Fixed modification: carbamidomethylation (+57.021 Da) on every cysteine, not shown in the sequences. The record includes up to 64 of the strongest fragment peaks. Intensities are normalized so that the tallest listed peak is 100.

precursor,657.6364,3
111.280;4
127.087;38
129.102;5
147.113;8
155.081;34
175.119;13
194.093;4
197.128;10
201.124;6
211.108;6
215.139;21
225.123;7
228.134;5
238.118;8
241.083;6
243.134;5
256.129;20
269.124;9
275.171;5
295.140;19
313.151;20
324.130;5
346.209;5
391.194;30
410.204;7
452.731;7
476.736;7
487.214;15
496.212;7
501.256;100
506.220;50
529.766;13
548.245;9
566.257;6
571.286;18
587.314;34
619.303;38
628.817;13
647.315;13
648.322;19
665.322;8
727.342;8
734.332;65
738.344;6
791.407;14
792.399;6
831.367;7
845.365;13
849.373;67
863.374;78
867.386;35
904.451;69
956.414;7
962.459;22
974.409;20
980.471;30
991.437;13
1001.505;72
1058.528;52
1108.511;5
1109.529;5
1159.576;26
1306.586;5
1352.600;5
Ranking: {"ELEGHVSDLQEDLDSER": "99%"}
PTMs: none
Theoretical neutral mass: 1969.8865 Da
Precursor mass error: +0.4 ppm
Intensity explained: 44%
Cleavages seen: 11 of 16
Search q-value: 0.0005
Protein: Myosin heavy chain 11 (Myh11, A0A8I5ZNN9)
Marked peaks:
| m/z | ion |
|---|---|
| 175.12 | y1 |
| 215.14 | a2 |
| 225.12 | b2-H2O |
| 243.13 | b2 |
| 324.13 | EGH internal |
| 391.19 | y3 |
| 487.21 | y8-H2O^2+ |
| 506.22 | y4 |
| 548.25 | b5-H2O |
| 566.26 | b5 |
| 619.30 | y5 |
| 647.32 | b6-H2O |
| 665.32 | b6 |
| 734.33 | y6 |
| 845.37 | y7-H2O |
| 849.37 | b8-H2O |
| 863.37 | y7 |
| 867.39 | b8 |
| 962.46 | b9-H2O |
| 974.41 | y8-NH3 |
| 980.47 | b9 |
| 991.44 | y8 |
| 1306.59 | y11 |
| 1352.60 | b12 |

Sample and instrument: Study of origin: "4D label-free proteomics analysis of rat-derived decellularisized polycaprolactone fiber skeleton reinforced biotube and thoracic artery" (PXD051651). The sample was sourced from Rattus norvegicus. Conditions of this sample: material: decellularized polycaprolactone fiber reinforced biotube. Digestion was done with trypsin. The mass spectrometer used was Orbitrap Fusion, with HCD as the fragmentation method.